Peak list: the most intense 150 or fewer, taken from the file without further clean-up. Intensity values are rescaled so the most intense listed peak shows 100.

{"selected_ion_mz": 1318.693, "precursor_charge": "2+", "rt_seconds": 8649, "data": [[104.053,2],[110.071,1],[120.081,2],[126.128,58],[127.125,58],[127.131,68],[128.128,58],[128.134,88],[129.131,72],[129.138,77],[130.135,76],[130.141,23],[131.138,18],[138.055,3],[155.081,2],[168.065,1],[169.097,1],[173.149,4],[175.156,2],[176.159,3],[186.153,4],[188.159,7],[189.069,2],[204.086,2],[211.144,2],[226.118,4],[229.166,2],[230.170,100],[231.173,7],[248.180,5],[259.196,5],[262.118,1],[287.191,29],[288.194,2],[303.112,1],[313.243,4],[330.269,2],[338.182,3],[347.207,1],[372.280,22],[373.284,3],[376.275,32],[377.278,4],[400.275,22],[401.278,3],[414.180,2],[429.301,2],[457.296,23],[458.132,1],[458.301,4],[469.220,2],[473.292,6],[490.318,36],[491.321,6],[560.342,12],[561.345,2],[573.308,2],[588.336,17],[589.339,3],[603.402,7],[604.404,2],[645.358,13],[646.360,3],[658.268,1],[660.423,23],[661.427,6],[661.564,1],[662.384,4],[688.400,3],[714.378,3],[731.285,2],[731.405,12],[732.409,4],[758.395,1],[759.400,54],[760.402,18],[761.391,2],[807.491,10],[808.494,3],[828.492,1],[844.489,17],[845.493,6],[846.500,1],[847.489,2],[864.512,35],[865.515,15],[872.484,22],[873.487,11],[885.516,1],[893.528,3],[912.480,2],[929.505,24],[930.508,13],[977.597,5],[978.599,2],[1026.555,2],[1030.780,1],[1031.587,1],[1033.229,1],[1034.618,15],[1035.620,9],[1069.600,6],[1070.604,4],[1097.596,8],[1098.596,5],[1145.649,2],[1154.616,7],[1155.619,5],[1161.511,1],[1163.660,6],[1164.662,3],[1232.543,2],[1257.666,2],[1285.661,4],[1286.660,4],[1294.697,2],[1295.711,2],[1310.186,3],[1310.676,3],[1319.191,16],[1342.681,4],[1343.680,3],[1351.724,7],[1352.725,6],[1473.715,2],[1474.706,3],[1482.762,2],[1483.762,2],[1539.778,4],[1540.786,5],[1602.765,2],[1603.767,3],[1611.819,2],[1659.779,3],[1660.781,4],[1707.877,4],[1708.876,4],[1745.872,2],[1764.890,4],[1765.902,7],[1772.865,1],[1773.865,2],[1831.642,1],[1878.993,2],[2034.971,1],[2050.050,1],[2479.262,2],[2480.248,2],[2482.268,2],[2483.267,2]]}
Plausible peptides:
#1 [+229.1629]-GIGMGNLGPAGMGMEGIGFGINK[+229.1629] - high, 99%
Modified residues: a TMT 6/10/11-plex tag on the N-terminus and a TMT 6/10/11-plex tag on K23
Theoretical neutral mass: 2635.3690 Da
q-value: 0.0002
Source protein: Heterogeneous nuclear ribonucleoprotein M (Hnrnpm, Q9D0E1)
Residues: 322-344
Species: Mus musculus
Precursor neutral mass: 2635.371 Da
What each peak is: 104.053 -> imm(M), 120.081 -> imm(F), 126.128 -> reporter, 127.125 -> reporter, 127.131 -> reporter, 128.128 -> reporter, 128.134 -> reporter, 129.131 -> reporter, 129.138 -> reporter, 130.135 -> reporter, 130.141 -> reporter, 131.138 -> reporter, 155.081 -> internal GP, 169.097 -> internal PA, 189.069 -> internal GM, 226.118 -> internal GPA, 230.170 -> cleaved tag, 231.173 -> cleaved tag 13C, 259.196 -> a1, 262.118 -> internal GFG, 287.191 -> b1, 288.194 -> b1 13C, 303.112 -> internal MGN, 372.280 -> a2, 373.284 -> a2 13C, 376.275 -> y1, 377.278 -> y1 13C, 400.275 -> b2, 401.278 -> b2 13C, 414.180 -> internal PAGMG, 429.301 -> a3, 457.296 -> b3, 458.301 -> b3 13C, 473.292 -> y2-NH3, 490.318 -> y2, 491.321 -> y2 13C, 560.342 -> a4, 561.345 -> a4 13C, 588.336 -> b4, 589.339 -> b4 13C, 603.402 -> y3, 604.404 -> y3 13C, 645.358 -> b5, 646.360 -> b5 13C, 660.423 -> y4, 661.427 -> y4 13C, 731.405 -> a6, 732.409 -> a6 13C, 759.400 -> b6, 760.402 -> b6 13C, 761.391 -> y13-H2O²⁺, 807.491 -> y5, 808.494 -> y5 13C, 844.489 -> a7, 845.493 -> a7 13C, 846.500 -> a7 13C2, 847.489 -> y6-NH3, 864.512 -> y6, 865.515 -> y6 13C, 872.484 -> b7, 873.487 -> b7 13C, 912.480 -> b8-NH3, 929.505 -> b8, 930.508 -> b8 13C, 977.597 -> y7, 978.599 -> y7 13C, 1026.555 -> b9, 1034.618 -> y8, 1035.620 -> y8 13C, 1069.600 -> a10, 1070.604 -> a10 13C, 1097.596 -> b10, 1098.596 -> b10 13C, 1145.649 -> y9-H2O, 1154.616 -> b11, 1155.619 -> b11 13C, 1163.660 -> y9, 1164.662 -> y9 13C, 1257.666 -> a12, 1285.661 -> b12, 1286.660 -> b12 13C, 1294.697 -> y10, 1295.711 -> y10 13C, 1310.186 -> precursor-NH3²⁺, 1310.676 -> precursor-NH3²⁺ 13C, 1342.681 -> b13, 1343.680 -> b13 13C, 1351.724 -> y11, 1352.725 -> y11 13C, 1473.715 -> b14, 1474.706 -> b14 13C, 1482.762 -> y12, 1483.762 -> y12 13C, 1539.778 -> y13, 1540.786 -> y13 13C, 1602.765 -> b15, 1603.767 -> b15 13C, 1659.779 -> b16, 1660.781 -> b16 13C, 1707.877 -> y15, 1708.876 -> y15 13C, 1764.890 -> y16, 1765.902 -> y16 13C, 1772.865 -> b17, 1773.865 -> b17 13C

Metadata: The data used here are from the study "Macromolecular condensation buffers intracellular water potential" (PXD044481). Sample origin: Mus musculus. Experimental condition: material: primary lung fibroblasts; tmt channels: control, hypoosmotic, hyperosmotic, low temperature, high temperature (duplicates) mixed in one run. The protease used was trypsin. The fragmentation method was HCD, and the measurements were made on Q Exactive.